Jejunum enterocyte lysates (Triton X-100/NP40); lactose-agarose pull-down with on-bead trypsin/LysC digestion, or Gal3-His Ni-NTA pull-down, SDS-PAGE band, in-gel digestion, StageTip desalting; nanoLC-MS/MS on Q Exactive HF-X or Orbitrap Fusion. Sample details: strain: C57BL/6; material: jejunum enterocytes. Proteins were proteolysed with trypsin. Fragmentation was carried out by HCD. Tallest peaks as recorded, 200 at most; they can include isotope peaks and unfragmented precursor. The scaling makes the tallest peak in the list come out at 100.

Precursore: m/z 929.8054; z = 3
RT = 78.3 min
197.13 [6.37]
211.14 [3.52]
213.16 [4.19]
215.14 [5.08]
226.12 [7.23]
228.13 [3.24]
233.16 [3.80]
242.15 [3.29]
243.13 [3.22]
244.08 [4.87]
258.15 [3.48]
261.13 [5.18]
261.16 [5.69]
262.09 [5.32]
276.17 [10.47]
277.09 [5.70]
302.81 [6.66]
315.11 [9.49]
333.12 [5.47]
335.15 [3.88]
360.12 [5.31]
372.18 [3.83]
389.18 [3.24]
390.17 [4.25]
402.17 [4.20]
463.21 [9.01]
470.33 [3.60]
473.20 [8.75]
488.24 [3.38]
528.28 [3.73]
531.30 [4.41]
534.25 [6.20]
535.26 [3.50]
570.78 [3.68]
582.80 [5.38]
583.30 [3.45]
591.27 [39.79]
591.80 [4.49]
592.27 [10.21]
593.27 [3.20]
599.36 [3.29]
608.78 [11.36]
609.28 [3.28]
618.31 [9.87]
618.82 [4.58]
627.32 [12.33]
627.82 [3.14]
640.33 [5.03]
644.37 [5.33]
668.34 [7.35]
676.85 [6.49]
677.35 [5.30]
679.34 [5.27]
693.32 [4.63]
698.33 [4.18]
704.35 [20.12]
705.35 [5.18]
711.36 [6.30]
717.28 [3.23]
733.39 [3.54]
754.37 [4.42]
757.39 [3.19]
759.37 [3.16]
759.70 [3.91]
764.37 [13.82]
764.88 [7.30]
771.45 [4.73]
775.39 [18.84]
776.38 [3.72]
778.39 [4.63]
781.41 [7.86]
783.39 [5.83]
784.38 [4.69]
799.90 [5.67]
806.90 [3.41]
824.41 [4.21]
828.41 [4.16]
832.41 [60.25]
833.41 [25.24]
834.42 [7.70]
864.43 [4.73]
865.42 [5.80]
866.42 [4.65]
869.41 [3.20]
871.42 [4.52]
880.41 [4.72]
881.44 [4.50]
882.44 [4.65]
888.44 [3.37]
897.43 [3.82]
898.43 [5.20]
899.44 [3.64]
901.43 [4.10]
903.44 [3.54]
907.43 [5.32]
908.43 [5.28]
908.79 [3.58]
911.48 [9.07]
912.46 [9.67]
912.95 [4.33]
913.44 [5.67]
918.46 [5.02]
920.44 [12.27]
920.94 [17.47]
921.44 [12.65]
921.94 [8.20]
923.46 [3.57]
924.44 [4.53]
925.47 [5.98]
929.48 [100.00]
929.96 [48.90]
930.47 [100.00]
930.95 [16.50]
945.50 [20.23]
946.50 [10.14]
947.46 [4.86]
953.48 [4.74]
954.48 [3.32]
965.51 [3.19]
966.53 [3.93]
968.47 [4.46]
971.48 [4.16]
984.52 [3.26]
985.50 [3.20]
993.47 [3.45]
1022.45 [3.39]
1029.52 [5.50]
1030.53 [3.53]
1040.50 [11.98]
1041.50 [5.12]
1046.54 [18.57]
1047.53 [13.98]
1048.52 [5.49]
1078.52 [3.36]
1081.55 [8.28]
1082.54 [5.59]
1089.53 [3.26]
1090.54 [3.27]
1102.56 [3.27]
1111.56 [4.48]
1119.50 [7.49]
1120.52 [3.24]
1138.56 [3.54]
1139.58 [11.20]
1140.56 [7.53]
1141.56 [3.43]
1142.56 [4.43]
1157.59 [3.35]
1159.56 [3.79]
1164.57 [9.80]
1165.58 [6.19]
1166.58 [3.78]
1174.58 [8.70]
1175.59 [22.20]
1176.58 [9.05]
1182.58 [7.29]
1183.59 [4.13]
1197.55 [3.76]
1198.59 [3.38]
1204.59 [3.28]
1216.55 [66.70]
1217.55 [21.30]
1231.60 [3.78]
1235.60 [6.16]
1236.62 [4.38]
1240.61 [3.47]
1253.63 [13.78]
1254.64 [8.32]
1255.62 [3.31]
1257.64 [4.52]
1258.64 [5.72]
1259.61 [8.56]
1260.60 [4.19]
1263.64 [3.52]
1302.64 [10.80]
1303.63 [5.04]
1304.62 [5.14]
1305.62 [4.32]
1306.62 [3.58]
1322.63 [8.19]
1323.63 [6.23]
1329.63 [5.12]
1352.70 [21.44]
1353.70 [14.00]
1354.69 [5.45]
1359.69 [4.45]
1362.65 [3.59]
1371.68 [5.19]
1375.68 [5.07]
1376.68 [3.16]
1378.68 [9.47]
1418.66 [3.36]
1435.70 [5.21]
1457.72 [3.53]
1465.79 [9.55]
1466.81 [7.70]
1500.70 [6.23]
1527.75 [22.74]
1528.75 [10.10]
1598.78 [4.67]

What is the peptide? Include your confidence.
IVGC(cam)THITAQTAVLM(ox)ETLGALGAQC(cam)R
Posterior probability: 99%

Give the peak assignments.
197.13 = int(IT-H2O), 213.16 = b2, 215.14 = int(IT), 242.15 = int(LGA), 244.08 = int(C(cam)T-H2O), 261.13 = int(LM(ox)), 262.09 = int(C(cam)T), 277.09 = int(M(ox)E), 335.15 = y2, 390.17 = int(LM(ox)E), 463.21 = y3, 534.25 = y4, 582.80 = b11-H2O(2+), 583.30 = b11-H2O(2+) isotope, 591.27 = y5, 591.80 = b11(2+), 592.27 = y5 isotope, 618.31 = b12-H2O(2+), 618.82 = b12-H2O(2+) isotope, 627.32 = b12(2+), 627.82 = b12(2+) isotope, 668.34 = b13-NH3(2+), 676.85 = b13(2+), 677.35 = b13(2+) isotope, 704.35 = y6, 705.35 = y6 isotope, 733.39 = b14(2+), 759.37 = y14-NH3(2+), 775.39 = y7, 781.41 = b7, 806.90 = b15(2+), 832.41 = y8, 833.41 = y8 isotope, 834.42 = y8 2nd isotope, 864.43 = b8-H2O, 871.42 = b16(2+), 882.44 = b8, 912.95 = b17-H2O(2+), 913.44 = b17-NH3(2+), 945.50 = y9, 946.50 = y9 isotope, 953.48 = b9, 954.48 = b9 isotope, 1029.52 = y10-NH3, 1046.54 = y10, 1081.55 = b10, 1082.54 = b10 isotope, 1090.54 = b21-NH3(2+), 1157.59 = y11-H2O, 1164.57 = b11-H2O, 1165.58 = b11-H2O isotope, 1166.58 = b11-H2O 2nd isotope, 1175.59 = y11, 1176.58 = y11 isotope, 1182.58 = b11, 1183.59 = b11 isotope, 1235.60 = b12-H2O, 1236.62 = b12-H2O isotope, 1253.63 = b12, 1254.64 = b12 isotope, 1259.61 = y23(2+), 1304.62 = y12-H2O, 1305.62 = y12-H2O isotope, 1306.62 = y12-H2O 2nd isotope, 1322.63 = y12, 1323.63 = y12 isotope, 1352.70 = b13, 1353.70 = b13 isotope, 1418.66 = y13-NH3, 1435.70 = y13, 1465.79 = b14
Likely interfering peptide: LFVGNLPPDITEEEMR/2 at m/z 930.47, with 261.16 = b2, 531.30 = b5, 644.37 = b6, 1119.50 = y9, 1216.55 = y10, 1329.63 = y11, 1500.70 = y13